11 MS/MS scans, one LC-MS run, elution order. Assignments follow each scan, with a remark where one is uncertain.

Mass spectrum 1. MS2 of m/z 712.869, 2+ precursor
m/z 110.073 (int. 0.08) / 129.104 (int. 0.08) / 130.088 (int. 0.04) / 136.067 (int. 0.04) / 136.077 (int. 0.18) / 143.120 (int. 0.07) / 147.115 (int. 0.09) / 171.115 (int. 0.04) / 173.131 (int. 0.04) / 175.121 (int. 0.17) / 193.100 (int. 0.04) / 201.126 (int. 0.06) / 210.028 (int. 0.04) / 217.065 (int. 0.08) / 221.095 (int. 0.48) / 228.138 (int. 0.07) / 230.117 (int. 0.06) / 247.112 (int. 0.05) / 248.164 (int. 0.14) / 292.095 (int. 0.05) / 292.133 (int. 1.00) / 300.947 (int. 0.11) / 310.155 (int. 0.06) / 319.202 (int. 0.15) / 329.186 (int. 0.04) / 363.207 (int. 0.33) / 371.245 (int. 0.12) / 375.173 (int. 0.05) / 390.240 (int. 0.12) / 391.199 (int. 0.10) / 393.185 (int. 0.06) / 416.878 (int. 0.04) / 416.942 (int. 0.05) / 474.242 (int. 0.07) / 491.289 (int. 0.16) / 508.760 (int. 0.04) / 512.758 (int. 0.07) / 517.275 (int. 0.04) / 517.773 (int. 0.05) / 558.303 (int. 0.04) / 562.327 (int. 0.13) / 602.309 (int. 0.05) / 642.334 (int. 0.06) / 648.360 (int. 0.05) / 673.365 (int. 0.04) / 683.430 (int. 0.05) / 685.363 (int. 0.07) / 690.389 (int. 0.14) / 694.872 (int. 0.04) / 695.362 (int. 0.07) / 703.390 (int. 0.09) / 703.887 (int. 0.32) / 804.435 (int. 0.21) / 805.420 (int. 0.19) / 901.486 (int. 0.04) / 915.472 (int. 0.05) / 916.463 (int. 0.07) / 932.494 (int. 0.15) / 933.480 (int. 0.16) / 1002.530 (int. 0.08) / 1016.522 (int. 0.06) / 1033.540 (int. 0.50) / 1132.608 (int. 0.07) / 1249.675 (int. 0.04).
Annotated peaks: 147.115: y1 +K, 248.164: y2 +T, 319.202: y3 +A, 390.240: y4 +A, 491.289: y5 +T, 562.327: y6 +A, 690.389: y7 +Q, 804.435: y8 +N, 932.494: y9 +Q, 1033.540: y10 +T, 517.275: y10++, 1132.608: y11 +V, 221.095: b2 +YG, 292.133: b3 +A, 391.199: b4 +V, 129.104: y1-H2O, 130.088: y1-NH3, 673.365: y7-NH3, 915.472: y9-NH3, 1016.522: y10-NH3, 508.760: y10-NH3++, 474.242: b5-H2O, 193.100: a2, 363.207: a4, 143.120: int(AV-CO), 171.115: int(AV), 173.131: int(VT-CO), 201.126: int(VT), 228.138: int(GAV), 230.117: int(TQ), 329.186: int(VTQ), 136.077: Y immonium, 517.773: y10++ isotope
Candidates:
1. YGAVTQNQATAATK at M+1, 99%
Protein match: Penicillin-binding protein (KII88_04440, A0AB35FZD1) | Protein positions: 279-292 | Residues the ladder does not order: Y1-G2

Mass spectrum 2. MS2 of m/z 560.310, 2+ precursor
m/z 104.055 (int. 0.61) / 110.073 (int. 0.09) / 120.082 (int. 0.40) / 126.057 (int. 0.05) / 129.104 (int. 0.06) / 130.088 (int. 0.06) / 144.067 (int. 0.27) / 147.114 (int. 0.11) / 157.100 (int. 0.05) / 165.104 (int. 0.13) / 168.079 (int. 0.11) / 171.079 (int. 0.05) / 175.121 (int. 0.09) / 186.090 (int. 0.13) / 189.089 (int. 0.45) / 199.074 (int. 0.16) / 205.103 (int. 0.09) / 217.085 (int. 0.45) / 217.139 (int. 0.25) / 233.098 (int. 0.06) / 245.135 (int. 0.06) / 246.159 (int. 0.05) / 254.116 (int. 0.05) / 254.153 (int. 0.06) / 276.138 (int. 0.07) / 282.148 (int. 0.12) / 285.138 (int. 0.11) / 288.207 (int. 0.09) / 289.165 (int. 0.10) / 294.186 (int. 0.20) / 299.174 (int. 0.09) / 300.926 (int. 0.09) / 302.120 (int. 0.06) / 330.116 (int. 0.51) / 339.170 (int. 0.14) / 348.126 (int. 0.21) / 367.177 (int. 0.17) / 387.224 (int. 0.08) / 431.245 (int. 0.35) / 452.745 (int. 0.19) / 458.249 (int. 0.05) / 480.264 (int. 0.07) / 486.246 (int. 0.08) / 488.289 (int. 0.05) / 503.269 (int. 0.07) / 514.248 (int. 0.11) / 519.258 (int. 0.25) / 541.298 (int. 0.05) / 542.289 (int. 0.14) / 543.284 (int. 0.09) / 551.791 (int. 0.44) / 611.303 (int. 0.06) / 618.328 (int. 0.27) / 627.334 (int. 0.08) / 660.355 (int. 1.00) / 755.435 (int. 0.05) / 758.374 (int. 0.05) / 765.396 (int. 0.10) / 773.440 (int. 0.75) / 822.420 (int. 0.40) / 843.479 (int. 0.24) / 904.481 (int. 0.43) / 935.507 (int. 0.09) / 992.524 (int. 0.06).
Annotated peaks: 175.121: y1 +R, 246.159: y2 +A, 488.289: y4 +IE, 843.479: y8, 276.138: b2 +FQ, 120.082: F immonium
Candidates:
1. FQGNALIEAR at M+1, 40%

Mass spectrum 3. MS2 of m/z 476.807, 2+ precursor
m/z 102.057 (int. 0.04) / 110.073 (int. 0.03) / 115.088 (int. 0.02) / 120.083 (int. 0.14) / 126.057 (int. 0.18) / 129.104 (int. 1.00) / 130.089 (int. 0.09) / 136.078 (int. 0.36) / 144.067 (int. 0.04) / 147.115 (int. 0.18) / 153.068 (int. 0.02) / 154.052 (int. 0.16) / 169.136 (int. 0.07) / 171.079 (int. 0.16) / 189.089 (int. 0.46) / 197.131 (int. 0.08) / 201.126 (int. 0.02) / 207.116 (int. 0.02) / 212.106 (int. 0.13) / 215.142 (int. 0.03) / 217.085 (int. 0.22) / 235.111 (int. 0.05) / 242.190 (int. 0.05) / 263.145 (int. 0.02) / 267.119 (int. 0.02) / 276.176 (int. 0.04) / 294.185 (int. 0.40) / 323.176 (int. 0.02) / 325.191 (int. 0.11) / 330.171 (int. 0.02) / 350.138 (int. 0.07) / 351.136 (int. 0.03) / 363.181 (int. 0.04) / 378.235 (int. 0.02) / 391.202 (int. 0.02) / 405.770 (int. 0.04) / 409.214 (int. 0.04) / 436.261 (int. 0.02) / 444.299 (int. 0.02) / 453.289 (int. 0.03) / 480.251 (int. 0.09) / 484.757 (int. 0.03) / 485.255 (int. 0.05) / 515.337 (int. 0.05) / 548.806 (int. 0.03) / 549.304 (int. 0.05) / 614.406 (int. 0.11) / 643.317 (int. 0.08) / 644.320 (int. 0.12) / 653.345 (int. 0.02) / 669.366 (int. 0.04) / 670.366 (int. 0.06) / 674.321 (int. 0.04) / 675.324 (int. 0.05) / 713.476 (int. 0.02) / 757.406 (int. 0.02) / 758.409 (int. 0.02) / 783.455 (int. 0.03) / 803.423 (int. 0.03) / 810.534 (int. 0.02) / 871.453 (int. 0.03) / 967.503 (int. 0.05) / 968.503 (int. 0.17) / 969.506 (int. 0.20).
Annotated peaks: 444.299: y4, 515.337: y5 +A, 614.406: y6 +V, 713.476: y7 +V, 810.534: y8 +P, 405.770: y8++, 115.088: a2
Candidates:
1. AAPVVAIVGR, 80%

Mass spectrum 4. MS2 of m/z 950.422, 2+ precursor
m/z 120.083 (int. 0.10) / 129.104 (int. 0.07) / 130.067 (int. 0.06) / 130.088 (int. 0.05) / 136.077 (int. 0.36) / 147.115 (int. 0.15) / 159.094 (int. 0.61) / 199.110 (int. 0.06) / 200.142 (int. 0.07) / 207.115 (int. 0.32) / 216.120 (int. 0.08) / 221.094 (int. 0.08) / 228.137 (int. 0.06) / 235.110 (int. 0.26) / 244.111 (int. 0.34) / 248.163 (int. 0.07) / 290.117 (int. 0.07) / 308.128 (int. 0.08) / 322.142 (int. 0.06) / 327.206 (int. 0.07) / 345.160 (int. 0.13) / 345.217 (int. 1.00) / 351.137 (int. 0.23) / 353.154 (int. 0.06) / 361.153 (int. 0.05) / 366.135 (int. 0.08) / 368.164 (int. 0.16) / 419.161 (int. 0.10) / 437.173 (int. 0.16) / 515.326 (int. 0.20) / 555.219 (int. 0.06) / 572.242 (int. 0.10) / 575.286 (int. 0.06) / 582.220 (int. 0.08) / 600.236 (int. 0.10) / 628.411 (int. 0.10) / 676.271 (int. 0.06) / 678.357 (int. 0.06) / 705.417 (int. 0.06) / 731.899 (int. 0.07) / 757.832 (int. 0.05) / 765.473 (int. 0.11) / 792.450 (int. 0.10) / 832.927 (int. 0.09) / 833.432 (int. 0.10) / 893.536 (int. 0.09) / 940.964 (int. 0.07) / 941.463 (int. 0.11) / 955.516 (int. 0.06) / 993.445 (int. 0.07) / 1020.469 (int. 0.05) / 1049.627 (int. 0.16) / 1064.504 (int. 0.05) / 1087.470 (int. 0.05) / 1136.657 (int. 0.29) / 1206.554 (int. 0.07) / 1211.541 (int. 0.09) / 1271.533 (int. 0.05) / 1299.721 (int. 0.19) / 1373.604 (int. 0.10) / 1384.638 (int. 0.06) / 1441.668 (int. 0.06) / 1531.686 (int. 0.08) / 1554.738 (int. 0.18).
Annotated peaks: 368.164: y2 +WY, 1020.469: y9, 1206.554: y10 +W, 221.094: b2 +YG, 308.128: b3 +S, 1087.470: b10, 1373.604: b13 +SQA, 1531.686: b15 +TG, 290.117: b3-H2O, 361.153: b4-H2O, 676.271: b7-NH3, 757.832: b15-NH3++, 345.160: int(TGW), 136.077: Y immonium, 159.094: W immonium
Candidates:
1. YGSAENAWAHSQATGWY at M+1, 90%
Protein match: LysM peptidoglycan-binding domain-containing protein (KII88_00600, A0AB35FXH7) | Protein positions: 190-206 | Residues the ladder does not order: Y1-G2, A4-A7, A9-H10, S11-A13, T14-G15, W16-Y17

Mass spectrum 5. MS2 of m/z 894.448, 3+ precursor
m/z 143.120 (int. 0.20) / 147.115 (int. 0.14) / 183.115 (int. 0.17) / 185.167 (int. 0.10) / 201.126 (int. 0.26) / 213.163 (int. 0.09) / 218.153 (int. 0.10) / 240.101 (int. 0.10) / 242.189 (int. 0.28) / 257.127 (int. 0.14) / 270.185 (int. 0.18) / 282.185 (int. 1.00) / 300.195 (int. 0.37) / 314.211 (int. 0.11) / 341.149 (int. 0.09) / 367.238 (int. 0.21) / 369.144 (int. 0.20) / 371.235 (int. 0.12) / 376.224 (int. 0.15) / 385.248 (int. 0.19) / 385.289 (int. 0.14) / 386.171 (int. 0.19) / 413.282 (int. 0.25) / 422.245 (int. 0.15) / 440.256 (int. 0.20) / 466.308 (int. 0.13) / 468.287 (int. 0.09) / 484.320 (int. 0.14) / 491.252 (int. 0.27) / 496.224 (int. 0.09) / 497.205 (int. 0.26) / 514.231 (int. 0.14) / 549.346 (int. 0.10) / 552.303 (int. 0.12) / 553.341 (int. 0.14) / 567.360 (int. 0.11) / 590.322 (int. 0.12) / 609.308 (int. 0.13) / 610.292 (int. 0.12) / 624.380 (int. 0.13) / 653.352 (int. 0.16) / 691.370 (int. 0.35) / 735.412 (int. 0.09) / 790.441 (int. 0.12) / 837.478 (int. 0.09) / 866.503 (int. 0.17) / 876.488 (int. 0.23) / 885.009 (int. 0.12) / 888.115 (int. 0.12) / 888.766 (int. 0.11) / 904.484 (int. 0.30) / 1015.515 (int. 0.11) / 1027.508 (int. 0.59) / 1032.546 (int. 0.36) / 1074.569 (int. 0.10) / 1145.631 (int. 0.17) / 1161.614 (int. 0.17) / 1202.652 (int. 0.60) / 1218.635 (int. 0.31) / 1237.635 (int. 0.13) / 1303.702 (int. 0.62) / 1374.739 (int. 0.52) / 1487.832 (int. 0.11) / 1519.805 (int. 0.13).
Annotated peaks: 147.115: y1 +K, 1074.569: y10, 1237.635: y11 +Y, 1027.508: y18++, 386.171: b3 +QEQ, 514.231: b4 +Q, 242.189: y2-H2O, 314.211: y3-NH3, 240.101: b2-H2O, 369.144: b3-NH3, 496.224: b4-H2O, 497.205: b4-NH3, 609.308: b5-H2O, 610.292: b5-NH3, 888.115: p-H2O+++
Candidates:
1. QEQQIPDQTEFVYGHYASVEALK at M+1, 90%
Protein match: 23S rRNA (Guanosine(2251)-2'-O)-methyltransferase RlmB (rlmB, A0AB35G0M8) | Protein positions: 3-25 | Residues the ladder does not order: Q1-Q3, P6-V12, G14-L22

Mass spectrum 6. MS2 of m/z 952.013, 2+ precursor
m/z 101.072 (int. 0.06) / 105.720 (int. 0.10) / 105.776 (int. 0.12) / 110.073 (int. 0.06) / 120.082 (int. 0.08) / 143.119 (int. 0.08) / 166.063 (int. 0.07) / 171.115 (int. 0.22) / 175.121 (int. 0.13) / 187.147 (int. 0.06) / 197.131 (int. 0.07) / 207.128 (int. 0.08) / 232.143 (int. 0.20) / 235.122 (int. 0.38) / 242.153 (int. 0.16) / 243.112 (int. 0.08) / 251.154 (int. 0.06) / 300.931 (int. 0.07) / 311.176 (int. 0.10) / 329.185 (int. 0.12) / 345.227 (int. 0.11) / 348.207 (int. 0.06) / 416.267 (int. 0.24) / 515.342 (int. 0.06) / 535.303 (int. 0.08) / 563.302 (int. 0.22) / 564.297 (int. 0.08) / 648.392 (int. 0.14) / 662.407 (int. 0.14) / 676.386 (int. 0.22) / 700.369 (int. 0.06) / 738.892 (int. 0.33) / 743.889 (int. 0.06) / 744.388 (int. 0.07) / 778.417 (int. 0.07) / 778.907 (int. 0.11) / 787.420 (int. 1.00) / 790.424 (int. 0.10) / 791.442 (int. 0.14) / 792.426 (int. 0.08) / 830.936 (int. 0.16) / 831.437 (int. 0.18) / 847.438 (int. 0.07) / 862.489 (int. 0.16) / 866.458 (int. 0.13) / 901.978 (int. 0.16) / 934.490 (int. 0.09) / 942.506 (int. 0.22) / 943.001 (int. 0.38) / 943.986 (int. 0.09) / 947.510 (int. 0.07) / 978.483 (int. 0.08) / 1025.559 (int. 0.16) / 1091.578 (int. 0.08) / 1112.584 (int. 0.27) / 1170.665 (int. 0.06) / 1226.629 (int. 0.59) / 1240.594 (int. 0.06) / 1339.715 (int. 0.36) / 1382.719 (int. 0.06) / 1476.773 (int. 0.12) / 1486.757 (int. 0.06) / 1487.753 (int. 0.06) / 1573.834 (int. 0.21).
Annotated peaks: 175.121: y1 +R, 232.143: y2 +G, 345.227: y3 +L, 416.267: y4 +A, 515.342: y5 +V, 662.407: y6 +F, 791.442: y7 +E, 862.489: y8 +A, 1025.559: y9 +Y, 1112.584: y10 +S, 1226.629: y11 +N, 1339.715: y12 +L, 1476.773: y13 +H, 738.892: y13++, 1573.834: y14 +P, 787.420: y14++, 830.936: y15++ +S, 866.458: y16++ +A, 901.978: y17++ +A, 171.115: b2 +VA, 242.153: b3 +A, 329.185: b4 +S, 563.302: b6 +PH, 676.386: b7 +L, 790.424: b8 +N, 1486.757: b14, 778.417: y14-H2O++, 778.907: y14-NH3++, 311.176: b4-H2O, 143.119: a2, 535.303: a6, 648.392: a7, 942.506: p-H2O++, 943.001: p-NH3++, 207.128: int(PH-CO), 235.122: int(PH), 251.154: int(HL), 348.207: int(PHL), 110.073: H immonium, 120.082: F immonium, 831.437: y15++ isotope, 1487.753: b14 isotope
Candidates:
1. VAASPHLNSYAEFVALGR at M+1, 99%
Residues the ladder does not order: none

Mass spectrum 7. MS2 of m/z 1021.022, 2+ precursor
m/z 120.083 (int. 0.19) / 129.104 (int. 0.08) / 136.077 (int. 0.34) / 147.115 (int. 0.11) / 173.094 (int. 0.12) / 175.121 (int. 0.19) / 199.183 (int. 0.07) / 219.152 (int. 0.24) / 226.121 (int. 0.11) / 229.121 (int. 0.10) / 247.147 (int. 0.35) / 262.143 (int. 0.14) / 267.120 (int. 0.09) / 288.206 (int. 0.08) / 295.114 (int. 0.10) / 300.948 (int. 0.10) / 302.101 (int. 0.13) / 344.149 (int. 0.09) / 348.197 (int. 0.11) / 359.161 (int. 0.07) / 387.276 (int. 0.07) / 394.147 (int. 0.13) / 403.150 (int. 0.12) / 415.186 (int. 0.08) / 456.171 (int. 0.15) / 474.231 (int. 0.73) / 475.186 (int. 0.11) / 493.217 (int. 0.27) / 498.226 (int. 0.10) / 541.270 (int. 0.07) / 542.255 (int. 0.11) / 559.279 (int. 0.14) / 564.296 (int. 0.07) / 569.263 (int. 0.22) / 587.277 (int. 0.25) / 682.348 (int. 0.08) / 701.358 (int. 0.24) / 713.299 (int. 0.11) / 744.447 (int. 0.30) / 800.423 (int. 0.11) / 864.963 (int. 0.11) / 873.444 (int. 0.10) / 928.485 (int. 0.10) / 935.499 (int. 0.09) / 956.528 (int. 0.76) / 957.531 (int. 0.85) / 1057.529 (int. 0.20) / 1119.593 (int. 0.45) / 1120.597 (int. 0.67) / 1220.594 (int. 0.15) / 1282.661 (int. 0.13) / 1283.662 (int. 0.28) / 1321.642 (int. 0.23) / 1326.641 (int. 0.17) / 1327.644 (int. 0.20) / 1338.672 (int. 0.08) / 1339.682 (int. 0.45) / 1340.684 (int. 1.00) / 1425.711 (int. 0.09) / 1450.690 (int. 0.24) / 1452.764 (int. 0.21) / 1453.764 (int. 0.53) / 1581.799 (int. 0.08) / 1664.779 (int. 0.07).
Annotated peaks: 175.121: y1 +R, 288.206: y2 +L, 387.276: y3 +V, 744.447: y7, 956.528: y9 +PD, 1119.593: y10 +Y, 1282.661: y11 +Y, 1339.682: y12 +G, 1452.764: y13 +L, 173.094: b2 +AT, 359.161: b4 +AD, 587.277: b6 +DI, 226.121: b3-H2O, 569.263: b6-H2O, 682.348: b7-H2O, 559.279: a6, 302.101: int(ADD), 344.149: int(DDI), 403.150: int(TADD), 415.186: int(ADDI), 136.077: Y immonium, 957.531: y9 isotope, 1120.597: y10 isotope, 1283.662: y11 isotope, 1340.684: y12 isotope, 1453.764: y13 isotope
Candidates:
1. ATADDILGYYPDGQATVLR at M+2, 99%
Protein match: Histidinol-phosphate aminotransferase (hisC, A0AB35FY59) | Protein positions: 51-69 | Residues the ladder does not order: A1-T2, A3-D4, D5-I6, P11-D12, G13-T16

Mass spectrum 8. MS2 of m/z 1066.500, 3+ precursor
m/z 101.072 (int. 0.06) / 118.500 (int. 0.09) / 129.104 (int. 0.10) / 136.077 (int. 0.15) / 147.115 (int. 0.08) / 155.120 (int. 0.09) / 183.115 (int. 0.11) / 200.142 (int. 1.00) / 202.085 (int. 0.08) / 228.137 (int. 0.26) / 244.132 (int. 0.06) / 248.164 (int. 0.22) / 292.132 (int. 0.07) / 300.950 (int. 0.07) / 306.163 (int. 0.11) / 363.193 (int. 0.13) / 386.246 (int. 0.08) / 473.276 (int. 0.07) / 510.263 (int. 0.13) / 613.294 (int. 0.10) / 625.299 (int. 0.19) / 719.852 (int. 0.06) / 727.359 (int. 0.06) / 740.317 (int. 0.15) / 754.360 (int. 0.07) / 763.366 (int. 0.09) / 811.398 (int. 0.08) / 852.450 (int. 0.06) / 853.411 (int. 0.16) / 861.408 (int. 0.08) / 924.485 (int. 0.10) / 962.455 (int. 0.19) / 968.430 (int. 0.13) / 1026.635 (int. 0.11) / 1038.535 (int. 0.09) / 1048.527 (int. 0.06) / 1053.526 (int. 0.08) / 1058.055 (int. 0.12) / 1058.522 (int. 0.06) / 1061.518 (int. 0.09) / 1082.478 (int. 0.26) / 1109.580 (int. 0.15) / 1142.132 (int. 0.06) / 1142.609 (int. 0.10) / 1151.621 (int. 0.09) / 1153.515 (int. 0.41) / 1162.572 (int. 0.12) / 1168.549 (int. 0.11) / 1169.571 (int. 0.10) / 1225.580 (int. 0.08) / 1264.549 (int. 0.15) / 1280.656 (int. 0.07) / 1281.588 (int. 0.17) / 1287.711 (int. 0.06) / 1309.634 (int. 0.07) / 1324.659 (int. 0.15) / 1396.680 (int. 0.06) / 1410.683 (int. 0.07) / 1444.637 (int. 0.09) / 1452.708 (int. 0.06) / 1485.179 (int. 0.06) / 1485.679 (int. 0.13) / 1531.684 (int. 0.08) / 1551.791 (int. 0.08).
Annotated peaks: 147.115: y1 +K, 248.164: y2 +T, 363.193: y3 +D, 510.263: y4 +F, 625.299: y5 +D, 740.317: y6 +D, 853.411: y7 +L, 968.430: y8 +D, 1082.478: y9 +N, 1153.515: y10 +A, 1281.588: y11 +Q, 1444.637: y12 +Y, 1531.684: y13 +S, 1485.179: y25++, 228.137: b2 +NI, 852.450: b7, 1038.535: b8 +W, 1151.621: b9 +L, 1280.656: b10 +E, 1452.708: b12 +DG, 1551.791: b13 +V, 129.104: y1-H2O, 1264.549: y11-NH3, 200.142: a2, 202.085: int(NS), 292.132: int(YQ), 811.398: int(PVYHQW), 101.072: Q immonium, 136.077: Y immonium, 1485.679: y25++ isotope
Candidates:
1. NIPVYHQWLEDGVNSYQANDLDDFDTK at M+1, 60%
2. NIPVYHQWLEDGVN[+0.9840]SYQANDLDDFDTK, 35%
The extra dalton could be deamidation or an isotope peak.
Protein match: Glycosyltransferase (KII88_01750, A0AB35FXA1) | Protein positions: 267-293

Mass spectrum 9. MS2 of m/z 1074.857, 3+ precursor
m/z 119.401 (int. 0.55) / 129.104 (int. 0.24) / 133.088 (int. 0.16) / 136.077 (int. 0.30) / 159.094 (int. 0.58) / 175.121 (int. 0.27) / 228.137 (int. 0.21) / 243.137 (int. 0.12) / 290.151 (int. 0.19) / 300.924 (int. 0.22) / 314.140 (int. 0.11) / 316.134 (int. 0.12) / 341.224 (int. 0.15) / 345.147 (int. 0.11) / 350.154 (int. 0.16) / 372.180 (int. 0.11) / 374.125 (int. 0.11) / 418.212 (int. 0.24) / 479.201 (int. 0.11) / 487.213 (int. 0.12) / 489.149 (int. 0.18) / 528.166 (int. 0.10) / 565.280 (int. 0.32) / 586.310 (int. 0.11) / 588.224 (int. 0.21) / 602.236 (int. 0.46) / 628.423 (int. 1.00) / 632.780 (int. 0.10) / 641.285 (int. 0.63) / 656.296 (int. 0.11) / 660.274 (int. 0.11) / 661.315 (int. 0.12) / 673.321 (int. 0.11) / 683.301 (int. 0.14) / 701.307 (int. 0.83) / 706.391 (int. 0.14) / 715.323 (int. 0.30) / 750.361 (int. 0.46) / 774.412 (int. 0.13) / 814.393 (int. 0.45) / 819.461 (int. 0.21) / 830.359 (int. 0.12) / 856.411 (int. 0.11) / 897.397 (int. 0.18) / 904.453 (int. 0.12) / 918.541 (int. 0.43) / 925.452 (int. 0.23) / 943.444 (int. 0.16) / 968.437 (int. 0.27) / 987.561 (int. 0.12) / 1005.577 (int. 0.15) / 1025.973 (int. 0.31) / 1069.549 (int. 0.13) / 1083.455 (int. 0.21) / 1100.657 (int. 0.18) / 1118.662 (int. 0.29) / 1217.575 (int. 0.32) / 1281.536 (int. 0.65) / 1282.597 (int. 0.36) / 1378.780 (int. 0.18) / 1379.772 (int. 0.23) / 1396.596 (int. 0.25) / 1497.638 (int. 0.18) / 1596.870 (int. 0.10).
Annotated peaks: 175.121: y1 +R, 290.151: y2 +D, 418.212: y3 +Q, 565.280: y4 +F, 750.361: y6 +GQ, 897.397: y7 +M[+15.9949], 968.437: y8 +A, 1083.455: y9 +D, 641.285: y11++ +PT, 1396.596: y12 +D, 1497.638: y13 +T, 706.391: b6, 819.461: b7 +L, 918.541: b8 +V, 1005.577: b9 +S, 1118.662: b10 +I, 1596.870: b13 +YWE, 1217.575: y11-CH4SO, 632.780: y11-NH3++, 987.561: b9-H2O, 1100.657: b10-H2O, 243.137: int(EL), 314.140: int(TDP), 316.134: int(WE), 345.147: int(QTD), 350.154: int(YW), 479.201: int(YWE), 136.077: Y immonium, 159.094: W immonium
Candidates:
1. KLTYAELVSIYWEQTDPTDAM[+15.9949]GQFQDR at M+1, 98%
Residues the ladder does not order: K1-E6, Y11-E13, P17-T18, G22-Q23

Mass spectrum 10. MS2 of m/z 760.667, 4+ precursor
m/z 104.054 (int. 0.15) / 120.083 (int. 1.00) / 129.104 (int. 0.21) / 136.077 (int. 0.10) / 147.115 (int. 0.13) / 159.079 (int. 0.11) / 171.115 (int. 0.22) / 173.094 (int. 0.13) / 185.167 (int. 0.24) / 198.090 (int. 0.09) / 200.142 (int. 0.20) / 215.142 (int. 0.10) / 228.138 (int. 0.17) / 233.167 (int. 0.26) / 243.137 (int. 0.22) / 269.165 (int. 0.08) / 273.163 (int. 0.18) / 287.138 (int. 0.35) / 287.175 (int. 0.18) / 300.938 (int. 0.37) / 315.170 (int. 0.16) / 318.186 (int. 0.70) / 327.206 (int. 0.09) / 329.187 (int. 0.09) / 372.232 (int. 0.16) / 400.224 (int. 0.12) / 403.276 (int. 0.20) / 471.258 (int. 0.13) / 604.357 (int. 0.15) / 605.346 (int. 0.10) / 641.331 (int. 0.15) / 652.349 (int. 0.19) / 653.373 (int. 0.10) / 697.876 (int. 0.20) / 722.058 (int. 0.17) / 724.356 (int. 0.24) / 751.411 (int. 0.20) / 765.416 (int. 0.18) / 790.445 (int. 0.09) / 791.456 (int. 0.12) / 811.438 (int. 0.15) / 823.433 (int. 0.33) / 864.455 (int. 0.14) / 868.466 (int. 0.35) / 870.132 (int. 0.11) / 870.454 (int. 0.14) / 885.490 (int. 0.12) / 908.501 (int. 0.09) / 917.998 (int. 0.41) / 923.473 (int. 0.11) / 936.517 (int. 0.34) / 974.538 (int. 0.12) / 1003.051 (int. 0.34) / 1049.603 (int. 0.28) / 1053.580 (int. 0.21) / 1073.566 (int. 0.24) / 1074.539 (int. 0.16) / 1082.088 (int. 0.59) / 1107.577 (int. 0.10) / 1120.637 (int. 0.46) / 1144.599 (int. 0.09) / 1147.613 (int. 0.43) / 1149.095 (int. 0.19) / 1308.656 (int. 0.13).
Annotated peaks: 652.349: y5, 751.411: y6 +V, 1073.566: y9 +GHQ, 1144.599: y10 +A, 641.331: y11++ +H, 697.876: y12++ +L, 811.438: y14++ +NL, 868.466: y15++ +N, 917.998: y16++ +V, 974.538: y17++ +I, 1003.051: y18++ +G, 1053.580: y19++ +T, 1082.088: y20++ +G, 1147.613: y21++ +M, 765.416: y21+++, 870.132: y25+++, 171.115: b2 +IG, 318.186: b3 +F, 159.079: int(GT), 200.142: int(NL-CO), 228.138: int(NL), 315.170: int(GTGV), 327.206: int(IVN), 329.187: int(QVT), 104.054: M immonium, 120.083: F immonium, 136.077: Y immonium
Candidates:
1. IGFIGTGVMGTGIVNNLLHAGHQVTVYNR at M+1, 99%
Residues the ladder does not order: I1-G2, G5-V8, N16-L17, G21-Q23, T25-R29

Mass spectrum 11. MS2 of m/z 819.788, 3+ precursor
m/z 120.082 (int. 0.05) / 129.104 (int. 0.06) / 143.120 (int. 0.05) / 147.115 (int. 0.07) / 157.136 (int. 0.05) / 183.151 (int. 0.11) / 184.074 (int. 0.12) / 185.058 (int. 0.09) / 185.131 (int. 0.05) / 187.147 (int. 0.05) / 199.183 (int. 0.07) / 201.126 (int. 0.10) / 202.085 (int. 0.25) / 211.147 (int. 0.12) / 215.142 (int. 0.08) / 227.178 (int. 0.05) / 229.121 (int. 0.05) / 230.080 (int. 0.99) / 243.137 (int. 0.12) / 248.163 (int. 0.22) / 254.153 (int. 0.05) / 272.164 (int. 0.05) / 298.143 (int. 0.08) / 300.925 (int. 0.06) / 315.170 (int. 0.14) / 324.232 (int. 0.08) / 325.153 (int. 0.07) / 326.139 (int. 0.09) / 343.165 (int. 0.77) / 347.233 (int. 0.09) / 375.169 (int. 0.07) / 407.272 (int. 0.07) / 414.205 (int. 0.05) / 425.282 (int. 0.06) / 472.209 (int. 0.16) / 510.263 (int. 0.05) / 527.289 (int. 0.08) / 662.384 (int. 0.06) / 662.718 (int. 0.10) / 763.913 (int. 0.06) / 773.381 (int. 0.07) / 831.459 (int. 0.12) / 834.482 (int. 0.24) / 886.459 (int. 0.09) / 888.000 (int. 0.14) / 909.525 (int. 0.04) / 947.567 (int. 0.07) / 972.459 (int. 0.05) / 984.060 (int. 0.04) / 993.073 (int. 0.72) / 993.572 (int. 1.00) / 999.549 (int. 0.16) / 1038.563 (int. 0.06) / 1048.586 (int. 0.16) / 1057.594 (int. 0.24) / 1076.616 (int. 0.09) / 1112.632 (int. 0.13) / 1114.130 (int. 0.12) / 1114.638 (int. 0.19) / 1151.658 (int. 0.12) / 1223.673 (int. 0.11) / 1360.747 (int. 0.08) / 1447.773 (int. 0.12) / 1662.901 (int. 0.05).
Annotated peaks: 147.115: y1 +K, 248.163: y2 +T, 347.233: y3 +V, 834.482: y7, 947.567: y8 +L, 1076.616: y9 +E, 1223.673: y10 +F, 1360.747: y11 +H, 1447.773: y12 +S, 831.459: y14++ +TL, 888.000: y15++ +I, 993.073: y17++ +PI, 1057.594: y18++ +E, 1114.130: y19++ +I, 230.080: b2 +ND, 343.165: b3 +I, 472.209: b4 +E, 129.104: y1-H2O, 984.060: y17-H2O++, 1048.586: y18-H2O++, 325.153: b3-H2O, 326.139: b3-NH3, 202.085: a2, 315.170: a3, 183.151: int(PI-CO), 187.147: int(IT-CO), 199.183: int(II-CO), 201.126: int(LS), 211.147: int(PI), 215.142: int(IT), 227.178: int(II), 229.121: int(DI), 243.137: int(IE), 324.232: int(PII), 375.169: int(PYN), 425.282: int(PIIT), 120.082: F immonium, 993.572: y17++ isotope, 1114.638: y19++ isotope
Candidates:
1. NDIEPIITLSHFELPYNLVTK at M+1, 99%
Residues the ladder does not order: N1-D2, P5-I6, T8-L9, P15-L18

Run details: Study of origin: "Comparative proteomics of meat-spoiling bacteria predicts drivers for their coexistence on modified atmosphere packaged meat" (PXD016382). Conditions of this sample: material: bacterial cells; medium: meat simulation medium; time: exponential growth phase. Digestion enzyme: trypsin. Acquisition details: instrument Q Exactive HF-X, fragmentation HCD.